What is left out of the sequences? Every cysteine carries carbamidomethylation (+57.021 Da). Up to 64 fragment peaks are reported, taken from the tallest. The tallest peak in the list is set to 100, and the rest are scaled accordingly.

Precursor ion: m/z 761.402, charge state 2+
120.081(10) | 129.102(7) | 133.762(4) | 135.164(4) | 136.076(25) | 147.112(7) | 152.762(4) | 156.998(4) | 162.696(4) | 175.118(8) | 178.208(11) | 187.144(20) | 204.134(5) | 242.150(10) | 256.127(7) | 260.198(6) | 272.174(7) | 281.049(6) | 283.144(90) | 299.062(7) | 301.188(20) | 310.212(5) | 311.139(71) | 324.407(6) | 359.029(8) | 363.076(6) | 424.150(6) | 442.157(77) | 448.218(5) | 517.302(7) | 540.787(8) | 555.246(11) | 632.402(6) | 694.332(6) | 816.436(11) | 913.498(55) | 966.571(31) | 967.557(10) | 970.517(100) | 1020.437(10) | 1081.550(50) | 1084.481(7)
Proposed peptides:
  FYIQGPGLEEQLK, 0.99
Formula: C71H108N16O21 | Calculated monoisotopic mass: 1520.7875 Da | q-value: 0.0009 | From protein: protein-glutamine gamma-glutamyltransferase (LOC113493318, A0A7E5VFI1) | Organism: Trichoplusia ni | Residues whose order the peaks leave open: F1-Y2, I3-Q4, G7-E9, E10-Q11
Ions assigned: 970.517 [y9], 283.144 [a2], 311.139 [b2], 913.498 [y8], 1081.550 [y10-NH3], 136.076 [Imm-Y], 816.436 [y7], 242.150 [IQ internal], 120.081 [Imm-F], 540.787 [y10-H2O 2+], 517.302 [y4], 147.112 [y1], 129.102 [y1-H2O], 260.198 [y2]

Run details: The study covers Spodoptera frugiperda and Trichoplusia ni. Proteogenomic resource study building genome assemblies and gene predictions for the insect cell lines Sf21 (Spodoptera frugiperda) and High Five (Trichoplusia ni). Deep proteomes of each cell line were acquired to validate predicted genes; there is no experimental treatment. Recorded for this sample: strain: High Five; material: cells; extract: tryptic peptides, high pH reversed-phase prefractionated; method: MaxQuant Andromeda peak list, HCD FTMS. The protease used was trypsin. Note that fragments of known charge are reported as if singly charged.